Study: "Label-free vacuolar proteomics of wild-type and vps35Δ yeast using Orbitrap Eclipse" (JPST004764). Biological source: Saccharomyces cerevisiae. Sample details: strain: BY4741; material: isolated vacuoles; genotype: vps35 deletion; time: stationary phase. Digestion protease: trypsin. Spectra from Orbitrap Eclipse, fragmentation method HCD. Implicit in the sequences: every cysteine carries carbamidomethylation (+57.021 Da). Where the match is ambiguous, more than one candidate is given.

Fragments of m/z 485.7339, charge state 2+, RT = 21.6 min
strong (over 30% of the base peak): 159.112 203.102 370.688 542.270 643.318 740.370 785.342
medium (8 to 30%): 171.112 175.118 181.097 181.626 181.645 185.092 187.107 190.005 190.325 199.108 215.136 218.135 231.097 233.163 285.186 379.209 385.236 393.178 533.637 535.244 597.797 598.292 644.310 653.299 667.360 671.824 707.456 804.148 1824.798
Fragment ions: 175.118: y(1) +R, 379.209: y(3) +GF, 542.270: y(4) +Y, 643.318: y(5) +T, 740.370: y(6) +P, 370.688: y(6)++, 231.097: b(2) +ET, 203.102: a(2), 171.112: int TP-CO, 181.097: int TP-H2O, 199.108: int TP
Match: ETPTYGFR
ID confidence: 99%
PTMs: none; Monoisotopic mass: 969.4556 Da; Intensity explained: 53%; Bonds covered: 5 of 7; Protein: Uncharacterized protein YMR295C (YMR295C, Q03559); Position in protein: 127-134; Taxon: Saccharomyces cerevisiae; Neutral mass: 969.453 Da; Peptide ends: one end was not made by the enzyme